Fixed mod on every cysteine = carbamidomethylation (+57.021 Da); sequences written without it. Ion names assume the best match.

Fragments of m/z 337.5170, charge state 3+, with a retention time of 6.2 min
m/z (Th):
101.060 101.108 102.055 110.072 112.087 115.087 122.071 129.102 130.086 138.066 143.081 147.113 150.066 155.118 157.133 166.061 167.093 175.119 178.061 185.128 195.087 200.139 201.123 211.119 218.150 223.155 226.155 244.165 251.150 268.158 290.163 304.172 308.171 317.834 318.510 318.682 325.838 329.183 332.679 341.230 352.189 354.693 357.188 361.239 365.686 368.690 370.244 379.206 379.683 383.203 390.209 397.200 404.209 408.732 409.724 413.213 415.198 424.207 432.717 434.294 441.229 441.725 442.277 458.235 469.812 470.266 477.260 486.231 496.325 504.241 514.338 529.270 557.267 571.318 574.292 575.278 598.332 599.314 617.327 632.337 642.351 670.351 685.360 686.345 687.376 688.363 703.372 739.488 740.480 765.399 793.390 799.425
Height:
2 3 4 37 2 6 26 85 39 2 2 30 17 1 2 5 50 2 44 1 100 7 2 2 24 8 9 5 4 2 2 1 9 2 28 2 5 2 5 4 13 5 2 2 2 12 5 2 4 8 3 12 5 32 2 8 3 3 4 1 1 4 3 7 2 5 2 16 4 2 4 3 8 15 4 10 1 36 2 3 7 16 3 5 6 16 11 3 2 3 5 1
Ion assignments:
147.113	y1 +K
218.150	y2 +A
632.337	y5 +REE
703.372	y6 +A
352.189	y6^2+
408.732	y7^2+ +I
477.260	y8^2+ +H
318.510	y8^3+
195.087	b2 +GH
308.171	b3 +I
379.206	b4 +A
268.158	b5^2+ +R
332.679	b6^2+ +E
793.390	b7 +E
397.200	b7^2+
432.717	b8^2+ +A
129.102	y1-H2O
130.086	y1-NH3
200.139	y2-H2O
201.123	y2-NH3
329.183	y3-H2O
685.360	y6-H2O
686.345	y6-NH3
799.425	y7-NH3
290.163	b3-H2O
424.207	b8-NH3^2+
167.093	a2
765.399	a7
157.133	int. IA-CO
185.128	int. IA
223.155	int. HI-CO
251.150	int. HI
341.230	int. IAR
357.188	int. ARE
486.231	int. AREE
101.108	imm K
102.055	imm E
110.072	imm H
112.087	imm R-NH3
Possible peptides:
  GHIAREEAK [very strong, 99%]
Chemical formula: C42H71N15O14
Calculated mass: 1009.5305 Da
Intensity explained: 61%
Bond coverage: 8 of 8
Source protein: Sperm surface protein Sp17 (SPA17, Q15506)
Residues: 127-135
Protein's organism: Homo sapiens
Order not fixed by the main ion series: none

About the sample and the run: In terms of species, the sample is from Homo sapiens. Experimental condition: material: ejaculated spermatozoa. Peptides were generated by digestion with trypsin. The peptide ions were fragmented by HCD.